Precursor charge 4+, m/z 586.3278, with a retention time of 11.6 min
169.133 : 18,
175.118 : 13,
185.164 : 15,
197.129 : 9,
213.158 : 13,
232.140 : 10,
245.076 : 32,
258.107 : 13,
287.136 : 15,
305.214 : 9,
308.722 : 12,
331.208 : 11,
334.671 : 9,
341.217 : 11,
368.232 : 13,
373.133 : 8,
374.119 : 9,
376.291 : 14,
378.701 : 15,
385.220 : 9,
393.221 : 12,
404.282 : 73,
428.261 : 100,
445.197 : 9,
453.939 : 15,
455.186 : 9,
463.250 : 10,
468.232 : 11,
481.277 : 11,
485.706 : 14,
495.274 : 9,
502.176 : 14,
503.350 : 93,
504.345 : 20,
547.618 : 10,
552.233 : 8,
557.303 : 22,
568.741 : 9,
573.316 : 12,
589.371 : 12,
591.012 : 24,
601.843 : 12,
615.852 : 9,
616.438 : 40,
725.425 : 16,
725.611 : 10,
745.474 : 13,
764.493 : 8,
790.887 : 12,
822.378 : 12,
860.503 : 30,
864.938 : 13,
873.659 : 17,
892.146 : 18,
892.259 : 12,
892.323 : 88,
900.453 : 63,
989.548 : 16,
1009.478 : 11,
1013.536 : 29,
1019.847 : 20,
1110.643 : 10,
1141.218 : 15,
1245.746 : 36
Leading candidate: (+304.21)-VVIEDEQLVLGASQEPVGR
Certainty: secure, 99%
Other contenders: nothing close
Modified residues: a TMTpro tag on the N-terminus; Molecular formula: C96[13C]7H173N25[15N]2O34; Monoisotopic mass: 2341.2814 Da; Intensity explained: 55%; Cleavages seen: 13 of 18; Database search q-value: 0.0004; Organism: Homo sapiens
Assignments: 169.133 [PV-CO internal], 175.118 [y1+], 185.164 [VI-CO internal], 197.129 [PV internal], 213.158 [VI internal], 232.140 [y2+], 245.076 [ED internal], 258.107 [EQ internal], 287.136 [ASQ internal], 305.214 [cleaved tag], 331.208 [y3+], 334.671 [y6-NH3++], 341.217 [QLV internal], 373.133 [DEQ internal], 374.119 [EDE internal], 376.291 [a1+], 404.282 [b1+], 428.261 [y4+], 502.176 [EDEQ internal], 503.350 [b2+], 557.303 [y5+], 616.438 [b3+], 745.474 [b4+], 860.503 [b5+], 900.453 [y9+], 989.548 [b6+], 1013.536 [y10+]

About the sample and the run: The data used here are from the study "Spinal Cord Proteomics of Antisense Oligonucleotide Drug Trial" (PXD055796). The sample was prepared from Homo sapiens. Post-mortem spinal cord tissue from C9orf72 ALS patients treated with the antisense oligonucleotide BIIB078, untreated C9orf72 ALS cases and controls was profiled by global proteomics to assess target engagement and proteome changes. Samples were TMT-multiplexed in two batches, each fractionated offline by high-pH reversed-phase chromatography. Urea lysis, LysC/trypsin digestion, HLB desalting, TMT labelling with a pooled internal standard per batch, high-pH reversed-phase offline fractionation, nano C18 180-min gradient, data-dependent HCD MS/MS on Orbitrap Astral. Conditions of this sample: run type: fraction series; material: spinal cord tissue; extract: high-pH reversed-phase peptide fraction; fraction: 57. The digest was prepared with trypsin. For these measurements the instrument was Orbitrap Astral and fragmentation was done by HCD.